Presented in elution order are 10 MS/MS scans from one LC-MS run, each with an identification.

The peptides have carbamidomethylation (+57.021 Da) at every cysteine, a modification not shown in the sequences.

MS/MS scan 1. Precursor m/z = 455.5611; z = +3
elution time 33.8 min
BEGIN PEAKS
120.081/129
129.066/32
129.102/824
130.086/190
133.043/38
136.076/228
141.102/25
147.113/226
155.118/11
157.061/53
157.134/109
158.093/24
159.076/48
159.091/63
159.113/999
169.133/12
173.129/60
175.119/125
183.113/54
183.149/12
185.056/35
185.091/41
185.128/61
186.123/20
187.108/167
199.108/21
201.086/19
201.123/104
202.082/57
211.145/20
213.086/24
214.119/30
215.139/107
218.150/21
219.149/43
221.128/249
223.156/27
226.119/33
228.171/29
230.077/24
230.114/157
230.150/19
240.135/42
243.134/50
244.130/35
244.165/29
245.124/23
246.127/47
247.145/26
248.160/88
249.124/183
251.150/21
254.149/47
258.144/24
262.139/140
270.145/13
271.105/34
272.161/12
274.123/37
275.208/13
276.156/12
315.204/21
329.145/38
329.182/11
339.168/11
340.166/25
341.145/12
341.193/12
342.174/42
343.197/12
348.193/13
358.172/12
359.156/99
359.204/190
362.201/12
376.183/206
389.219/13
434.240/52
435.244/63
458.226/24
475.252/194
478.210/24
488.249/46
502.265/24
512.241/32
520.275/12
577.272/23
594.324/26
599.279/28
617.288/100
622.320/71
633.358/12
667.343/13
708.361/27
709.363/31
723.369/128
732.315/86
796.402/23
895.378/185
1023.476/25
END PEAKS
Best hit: IEVKYDEEPSR (prob. 0.99)
Peak identities:
136.076	immonium Y
158.093	y1-NH3
175.119	y1
215.139	a2
243.134	b2
245.124	y2-NH3
341.193	y3-H2O
342.174	y3-NH3
359.204	y3
488.249	y4
512.241	y8^2
599.279	y5-H2O
617.288	y5
633.358	b5
732.315	y6
895.378	y7
1023.476	y8

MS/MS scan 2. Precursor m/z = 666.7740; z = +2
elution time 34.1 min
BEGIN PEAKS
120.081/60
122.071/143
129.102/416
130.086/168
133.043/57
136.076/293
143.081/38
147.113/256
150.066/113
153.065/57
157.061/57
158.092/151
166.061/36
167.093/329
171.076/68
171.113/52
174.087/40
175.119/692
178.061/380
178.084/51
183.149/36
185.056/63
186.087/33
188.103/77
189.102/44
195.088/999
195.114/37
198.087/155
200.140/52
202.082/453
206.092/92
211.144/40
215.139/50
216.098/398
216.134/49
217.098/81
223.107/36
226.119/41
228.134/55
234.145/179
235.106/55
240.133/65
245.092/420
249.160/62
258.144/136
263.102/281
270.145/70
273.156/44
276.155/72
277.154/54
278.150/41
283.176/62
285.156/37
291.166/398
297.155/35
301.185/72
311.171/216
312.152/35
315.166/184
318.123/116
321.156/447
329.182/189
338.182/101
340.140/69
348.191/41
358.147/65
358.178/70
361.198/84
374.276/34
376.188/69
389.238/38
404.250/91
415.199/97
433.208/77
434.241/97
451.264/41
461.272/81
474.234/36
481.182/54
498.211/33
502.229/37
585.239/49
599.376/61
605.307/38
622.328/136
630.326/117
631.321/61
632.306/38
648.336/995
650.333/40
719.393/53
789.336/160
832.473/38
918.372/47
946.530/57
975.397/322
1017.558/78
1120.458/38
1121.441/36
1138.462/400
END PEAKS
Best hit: GHYGEGFSYCR (prob. 0.99)
Peak identities:
120.081	immonium F
133.043	immonium C(cam)
136.076	immonium Y
158.092	y1-NH3
167.093	a2
175.119	y1
195.088	b2
318.123	y2-NH3
340.140	b3-H2O
358.147	b3
481.182	y3-NH3
498.211	y3
585.239	y4
789.336	y6
918.372	y7
975.397	y8
1120.458	y9-H2O
1121.441	y9-NH3
1138.462	y9

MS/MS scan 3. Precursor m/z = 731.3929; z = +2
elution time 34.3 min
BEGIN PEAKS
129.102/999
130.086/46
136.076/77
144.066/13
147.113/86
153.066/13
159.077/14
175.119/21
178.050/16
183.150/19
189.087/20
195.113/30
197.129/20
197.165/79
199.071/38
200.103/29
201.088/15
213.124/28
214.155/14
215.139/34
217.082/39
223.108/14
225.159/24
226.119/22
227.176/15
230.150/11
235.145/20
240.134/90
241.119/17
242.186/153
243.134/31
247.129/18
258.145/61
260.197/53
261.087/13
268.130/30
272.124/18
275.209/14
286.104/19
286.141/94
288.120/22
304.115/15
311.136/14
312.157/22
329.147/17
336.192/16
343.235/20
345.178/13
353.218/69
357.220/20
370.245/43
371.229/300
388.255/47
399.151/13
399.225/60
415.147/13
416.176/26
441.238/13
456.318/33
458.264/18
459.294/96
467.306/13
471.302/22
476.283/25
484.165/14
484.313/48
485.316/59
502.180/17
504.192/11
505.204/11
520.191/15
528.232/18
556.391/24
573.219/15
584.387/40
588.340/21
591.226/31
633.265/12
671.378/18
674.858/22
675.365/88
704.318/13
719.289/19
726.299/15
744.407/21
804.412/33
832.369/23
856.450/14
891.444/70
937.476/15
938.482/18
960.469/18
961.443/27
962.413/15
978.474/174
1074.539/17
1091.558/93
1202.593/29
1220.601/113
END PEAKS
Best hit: LKEISSESEAQLK (prob. 0.99)
Peak identities:
129.102	y1-H2O
130.086	y1-NH3
147.113	y1
225.159	b2-NH3
242.186	b2
260.197	y2
286.104	int SSE-H2O
288.120	int SEA
304.115	int SSE
311.136	int EAQ-H2O
329.147	int EAQ
343.235	a3
353.218	b3-H2O
370.245	y3-H2O
371.229	b3
388.255	y3
416.176	int SEAQ
456.318	a4
458.264	int KEIS
459.294	y4
484.313	b4
588.340	y5
674.858	y12^2
675.365	y6
804.412	y7
891.444	y8
960.469	y9-H2O
961.443	y9-NH3
978.474	y9
1074.539	b10
1091.558	y10
1202.593	b11
1220.601	y11

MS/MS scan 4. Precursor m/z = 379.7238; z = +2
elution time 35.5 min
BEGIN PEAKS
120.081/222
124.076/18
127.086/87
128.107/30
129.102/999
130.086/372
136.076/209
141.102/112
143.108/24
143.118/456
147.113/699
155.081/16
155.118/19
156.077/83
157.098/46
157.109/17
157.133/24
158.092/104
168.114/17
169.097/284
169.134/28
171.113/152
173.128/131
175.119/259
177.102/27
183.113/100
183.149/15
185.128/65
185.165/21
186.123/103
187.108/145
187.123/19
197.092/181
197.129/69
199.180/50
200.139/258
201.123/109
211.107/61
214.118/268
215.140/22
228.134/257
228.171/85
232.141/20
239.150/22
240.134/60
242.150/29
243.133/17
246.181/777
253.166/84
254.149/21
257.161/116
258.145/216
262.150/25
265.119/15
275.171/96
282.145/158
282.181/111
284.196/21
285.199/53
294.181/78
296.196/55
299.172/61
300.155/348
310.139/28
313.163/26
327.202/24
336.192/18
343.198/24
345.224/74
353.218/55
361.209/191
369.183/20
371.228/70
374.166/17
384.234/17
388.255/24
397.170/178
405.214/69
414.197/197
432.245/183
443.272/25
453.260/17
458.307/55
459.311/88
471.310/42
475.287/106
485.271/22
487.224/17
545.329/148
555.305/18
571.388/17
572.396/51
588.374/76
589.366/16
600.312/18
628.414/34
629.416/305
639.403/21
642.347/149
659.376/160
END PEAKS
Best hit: VNLADVK (prob. 0.99)
Peak identities:
129.102	y1-H2O
130.086	y1-NH3
147.113	y1
186.123	a2
197.092	b2-NH3
214.118	b2
228.171	y2-H2O
246.181	y2
299.172	int NLA
300.155	int LAD
327.202	b3
343.198	y3-H2O
361.209	y3
414.197	int NLAD
432.245	y4
545.329	y5
642.347	y6-NH3
659.376	y6

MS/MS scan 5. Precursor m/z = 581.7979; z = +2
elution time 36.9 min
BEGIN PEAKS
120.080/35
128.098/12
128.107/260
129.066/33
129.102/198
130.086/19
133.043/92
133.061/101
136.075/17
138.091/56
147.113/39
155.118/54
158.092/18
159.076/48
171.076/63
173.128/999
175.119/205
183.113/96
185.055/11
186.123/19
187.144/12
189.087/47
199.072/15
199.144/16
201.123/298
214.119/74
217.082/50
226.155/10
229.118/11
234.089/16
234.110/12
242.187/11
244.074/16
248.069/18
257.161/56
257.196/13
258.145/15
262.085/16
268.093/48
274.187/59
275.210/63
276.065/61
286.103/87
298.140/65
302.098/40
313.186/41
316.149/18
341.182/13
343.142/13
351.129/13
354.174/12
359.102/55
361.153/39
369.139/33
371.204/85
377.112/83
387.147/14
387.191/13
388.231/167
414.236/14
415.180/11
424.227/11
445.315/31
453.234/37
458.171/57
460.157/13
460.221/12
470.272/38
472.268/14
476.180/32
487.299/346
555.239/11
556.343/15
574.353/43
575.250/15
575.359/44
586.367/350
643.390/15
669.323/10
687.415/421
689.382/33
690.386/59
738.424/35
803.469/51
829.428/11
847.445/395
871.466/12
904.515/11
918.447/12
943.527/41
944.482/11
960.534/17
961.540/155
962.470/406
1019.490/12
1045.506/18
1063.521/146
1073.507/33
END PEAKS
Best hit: VTDCTVVNVR (prob. 0.99)
Peak identities:
133.043	immonium C(cam)
158.092	y1-NH3
173.128	a2
175.119	y1
183.113	b2-H2O
186.123	int VN-CO
189.087	int TD-CO
199.072	int TD-H2O
199.144	int VV
201.123	b2
214.119	int VN
217.082	int TD
234.089	int CT-CO
244.074	int CT-H2O
248.069	int DC-CO
257.161	y2-NH3
262.085	int CT
274.187	y2
276.065	int DC
298.140	b3-H2O
313.186	int VVN
316.149	b3
343.142	int CTV-H2O
359.102	int TDC-H2O
361.153	int CTV
371.204	y3-NH3
377.112	int TDC
388.231	y3
414.236	int TVVN
424.227	y7^2
458.171	b4-H2O
460.221	int CTVV
470.272	y4-NH3
476.180	b4
487.299	y4
586.367	y5
687.415	y6
829.428	y7-H2O
847.445	y7
962.470	y8
1045.506	y9-H2O
1063.521	y9
Looks chimeric with: SIGTIDEGLKK (2+, m/z 580.83): y1 147.113, b3 258.145, y2 275.210, y4 445.315, y5 574.353, y6 689.382, y9 960.534

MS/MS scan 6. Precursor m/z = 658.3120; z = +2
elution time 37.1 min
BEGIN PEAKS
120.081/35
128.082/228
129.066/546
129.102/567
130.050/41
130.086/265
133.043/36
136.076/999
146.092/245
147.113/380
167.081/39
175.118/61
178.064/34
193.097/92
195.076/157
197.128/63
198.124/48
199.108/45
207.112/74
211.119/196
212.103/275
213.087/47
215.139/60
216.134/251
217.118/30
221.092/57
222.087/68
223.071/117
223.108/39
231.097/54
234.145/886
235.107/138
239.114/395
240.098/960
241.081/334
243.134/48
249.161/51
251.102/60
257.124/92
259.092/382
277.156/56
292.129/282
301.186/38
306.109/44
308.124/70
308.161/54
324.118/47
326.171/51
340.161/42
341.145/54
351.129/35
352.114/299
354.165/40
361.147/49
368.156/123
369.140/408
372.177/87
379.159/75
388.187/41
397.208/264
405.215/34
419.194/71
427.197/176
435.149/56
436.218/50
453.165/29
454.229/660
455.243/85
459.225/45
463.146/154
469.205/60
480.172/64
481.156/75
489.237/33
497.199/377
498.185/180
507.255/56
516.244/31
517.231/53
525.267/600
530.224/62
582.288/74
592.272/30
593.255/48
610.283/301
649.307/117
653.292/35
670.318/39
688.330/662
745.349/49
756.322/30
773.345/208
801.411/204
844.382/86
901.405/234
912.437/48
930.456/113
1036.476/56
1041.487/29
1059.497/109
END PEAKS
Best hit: QQEEIYAGYSK (prob. 0.99)
Peak identities:
129.066	int AG
129.102	y1-H2O
130.086	y1-NH3
136.076	immonium Y
147.113	y1
193.097	int GY-CO
207.112	int YA-CO
215.139	int EI-CO
216.134	y2-H2O
217.118	y2-NH3
221.092	int GY
223.108	int YS-CO
231.097	int EE-CO
234.145	y2
235.107	int YA
239.114	b2-H2O
240.098	b2-NH3
241.081	int EE-H2O
243.134	int EI
249.161	int IY-CO
251.102	int YS
257.124	b2
259.092	int EE
277.156	int IY
292.129	int YAG
308.124	int GYS
354.165	int EEI-H2O
368.156	b3-H2O
369.140	b3-NH3
372.177	int EEI
379.159	int AGYS
397.208	y3
405.215	int IYAG
436.218	y4-H2O
454.229	y4
497.199	b4-H2O
498.185	b4-NH3
507.255	y5-H2O
525.267	y5
610.283	b5-H2O
649.307	precursor-H2O^2
670.318	y6-H2O
688.330	y6
773.345	b6-H2O
801.411	y7
844.382	b7-H2O
901.405	b8-H2O
912.437	y8-H2O
930.456	y8
1041.487	y9-H2O
1059.497	y9

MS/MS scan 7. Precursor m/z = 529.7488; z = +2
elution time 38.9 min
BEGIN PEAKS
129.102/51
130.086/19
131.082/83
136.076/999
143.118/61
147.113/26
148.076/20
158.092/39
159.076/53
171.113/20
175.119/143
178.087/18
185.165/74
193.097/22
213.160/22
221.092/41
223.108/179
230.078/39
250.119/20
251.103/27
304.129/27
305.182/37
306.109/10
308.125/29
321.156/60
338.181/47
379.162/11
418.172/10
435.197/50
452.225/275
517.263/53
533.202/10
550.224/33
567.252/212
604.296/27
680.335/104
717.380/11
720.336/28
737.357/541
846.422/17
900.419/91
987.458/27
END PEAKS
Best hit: ASYGIDNYR (prob. 0.99)
Peak identities:
131.082	a2
136.076	immonium Y
143.118	int GI-CO
158.092	y1-NH3
159.076	b2
171.113	int GI
175.119	y1
193.097	int YG-CO
221.092	int YG
223.108	int SY-CO
230.078	int DN
251.103	int SY
304.129	b3-H2O
308.125	int SYG
321.156	y2-NH3
338.181	y2
379.162	b4
435.197	y3-NH3
452.225	y3
550.224	y4-NH3
567.252	y4
680.335	y5
720.336	y6-NH3
737.357	y6
900.419	y7
987.458	y8

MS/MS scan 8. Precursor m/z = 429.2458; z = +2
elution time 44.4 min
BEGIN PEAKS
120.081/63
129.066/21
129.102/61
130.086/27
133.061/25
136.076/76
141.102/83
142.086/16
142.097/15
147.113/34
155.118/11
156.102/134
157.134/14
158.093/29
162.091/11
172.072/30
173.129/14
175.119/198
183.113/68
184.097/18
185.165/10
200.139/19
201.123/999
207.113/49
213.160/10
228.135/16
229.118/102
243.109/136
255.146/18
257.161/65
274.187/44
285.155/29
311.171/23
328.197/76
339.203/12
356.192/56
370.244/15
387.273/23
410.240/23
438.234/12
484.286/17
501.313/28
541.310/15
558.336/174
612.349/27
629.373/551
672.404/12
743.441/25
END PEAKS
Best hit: DIAGNIVR (prob. 0.99)
Peak identities:
129.066	int AG
158.093	y1-NH3
172.072	int GN
175.119	y1
185.165	int IV-CO
200.139	int NI-CO
201.123	a2
213.160	int IV
228.135	int NI
229.118	b2
243.109	int AGN
257.161	y2-NH3
274.187	y2
285.155	int GNI
356.192	int IAGN
370.244	y3-NH3
387.273	y3
484.286	y4-NH3
501.313	y4
541.310	y5-NH3
558.336	y5
612.349	y6-NH3
629.373	y6

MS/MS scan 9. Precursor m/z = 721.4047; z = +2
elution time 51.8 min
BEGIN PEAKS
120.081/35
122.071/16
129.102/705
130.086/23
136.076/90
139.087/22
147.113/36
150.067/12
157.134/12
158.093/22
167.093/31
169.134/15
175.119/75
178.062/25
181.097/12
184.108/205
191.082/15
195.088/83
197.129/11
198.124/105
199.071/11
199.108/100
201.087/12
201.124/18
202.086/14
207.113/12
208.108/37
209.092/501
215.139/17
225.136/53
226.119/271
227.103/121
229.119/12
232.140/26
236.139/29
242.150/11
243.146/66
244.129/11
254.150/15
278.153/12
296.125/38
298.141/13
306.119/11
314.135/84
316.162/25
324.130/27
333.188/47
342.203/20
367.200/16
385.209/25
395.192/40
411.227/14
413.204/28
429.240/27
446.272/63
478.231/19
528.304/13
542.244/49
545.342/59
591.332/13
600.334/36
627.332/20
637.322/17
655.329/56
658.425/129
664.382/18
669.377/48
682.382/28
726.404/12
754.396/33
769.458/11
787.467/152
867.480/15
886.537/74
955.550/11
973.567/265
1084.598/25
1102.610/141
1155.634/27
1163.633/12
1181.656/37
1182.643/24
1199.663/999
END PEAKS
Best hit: NKPESVELVLTGR (prob. 0.99)
Peak identities:
158.093	y1-NH3
175.119	y1
197.129	int LT-H2O
199.108	int PE-CO
201.124	int VE-CO
209.092	int PE-H2O
215.139	int LT
225.136	b2-H2O
226.119	b2-NH3
227.103	int PE
229.119	int VE
232.140	y2
243.146	b2
296.125	int PES-H2O
314.135	int PES
316.162	y3-NH3
333.188	y3
342.203	int VEL
413.204	int PESV
446.272	y4
542.244	int PESVE
545.342	y5
591.332	y11-H2O^2
600.334	y11^2
655.329	int PESVEL
658.425	y6
664.382	y12^2
769.458	y7-H2O
787.467	y7
886.537	y8
955.550	y9-H2O
973.567	y9
1084.598	y10-H2O
1102.610	y10
1181.656	y11-H2O
1182.643	y11-NH3
1199.663	y11

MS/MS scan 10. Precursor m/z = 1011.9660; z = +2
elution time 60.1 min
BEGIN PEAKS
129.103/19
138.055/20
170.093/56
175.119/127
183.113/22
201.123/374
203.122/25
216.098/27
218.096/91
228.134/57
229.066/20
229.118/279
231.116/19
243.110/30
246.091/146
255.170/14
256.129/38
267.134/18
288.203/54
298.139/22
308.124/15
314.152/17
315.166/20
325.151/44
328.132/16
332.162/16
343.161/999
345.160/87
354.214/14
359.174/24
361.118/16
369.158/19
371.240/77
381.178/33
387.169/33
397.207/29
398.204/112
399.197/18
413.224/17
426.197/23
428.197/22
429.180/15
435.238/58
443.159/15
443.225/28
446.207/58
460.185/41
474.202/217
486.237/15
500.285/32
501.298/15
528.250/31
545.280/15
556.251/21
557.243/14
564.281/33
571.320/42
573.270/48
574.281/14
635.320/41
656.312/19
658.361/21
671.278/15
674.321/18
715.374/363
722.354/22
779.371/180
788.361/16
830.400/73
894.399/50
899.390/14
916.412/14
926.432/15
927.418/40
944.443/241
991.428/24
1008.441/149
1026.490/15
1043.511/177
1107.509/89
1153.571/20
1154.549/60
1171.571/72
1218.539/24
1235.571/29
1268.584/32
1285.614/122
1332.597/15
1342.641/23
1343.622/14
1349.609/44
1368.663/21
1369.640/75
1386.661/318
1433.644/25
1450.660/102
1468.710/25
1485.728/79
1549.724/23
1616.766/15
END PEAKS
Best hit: DINMVTNQVNDGSAEM(+15.99)LR (prob. 0.99)
Peak identities:
175.119	y1
201.123	a2
203.122	int MV-CO
216.098	int TN
218.096	int NM-CO
228.134	int IN
229.118	b2
231.116	int MV
243.110	int NQ
246.091	int NM
288.203	y2
314.152	int MVT-H2O
315.166	a3
325.151	b3-H2O
332.162	int MVT
343.161	b3
345.160	int NMV
359.174	int INM
371.240	y3-CH4SO
435.238	y3
443.225	int VTNQ
446.207	a4
474.202	b4
500.285	y4-CH4SO
564.281	y4
571.320	y5-CH4SO
573.270	b5
635.320	y5
656.312	b6-H2O
674.321	b6
715.374	y7-CH4SO
722.354	y6
779.371	y7
788.361	b7
830.400	y8-CH4SO
894.399	y8
899.390	b8-NH3
916.412	b8
944.443	y9-CH4SO
1008.441	y9
1043.511	y10-CH4SO
1107.509	y10
1171.571	y11-CH4SO
1218.539	y11-NH3
1235.571	y11
1285.614	y12-CH4SO
1332.597	y12-NH3
1349.609	y12
1386.661	y13-CH4SO
1433.644	y13-NH3
1450.660	y13
1485.728	y14-CH4SO
1549.724	y14
1616.766	y15-CH4SO

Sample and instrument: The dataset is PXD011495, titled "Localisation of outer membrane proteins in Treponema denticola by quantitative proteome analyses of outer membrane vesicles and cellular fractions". The sample was sourced from Treponema denticola ATCC 35405. The sample: strain: ATCC 35405. The protein sample was treated with trypsin for digestion. Analysis was carried out on Q Exactive.